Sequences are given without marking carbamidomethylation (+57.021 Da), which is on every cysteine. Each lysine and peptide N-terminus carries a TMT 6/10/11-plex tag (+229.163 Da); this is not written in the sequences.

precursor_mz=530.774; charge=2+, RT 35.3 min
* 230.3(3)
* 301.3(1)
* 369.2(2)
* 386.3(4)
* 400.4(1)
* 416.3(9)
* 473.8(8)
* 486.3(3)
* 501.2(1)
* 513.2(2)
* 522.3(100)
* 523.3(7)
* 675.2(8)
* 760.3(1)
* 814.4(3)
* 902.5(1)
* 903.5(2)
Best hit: AVCDRPN
P(correct): 99%
Chemical formula: C40[13C]4H74N13[15N]O14S; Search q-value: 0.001; Protein match: Fascin-like domain-containing protein (PAPYR_8497, A0ABQ8UF56); Residues: 249-255; Measured neutral mass: 1059.533 Da; Stretches of unproven order: V2-D4, P6-N7
Peak annotations:
230.3 y2
386.3 y3
301.3 b1
675.2 b4
416.3 b5^2+
814.4 b5-NH3

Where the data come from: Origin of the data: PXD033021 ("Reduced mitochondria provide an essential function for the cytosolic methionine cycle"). Sample species: Paratrimastix pyriformis. Experimental condition: material: cells; tmt channels: differential centrifugation subcellular fractions (LOPIT). Digestion enzyme: trypsin. Instrument: Orbitrap Fusion, CID. Low-resolution MS/MS; allow 0.5 m/z on fragment masses.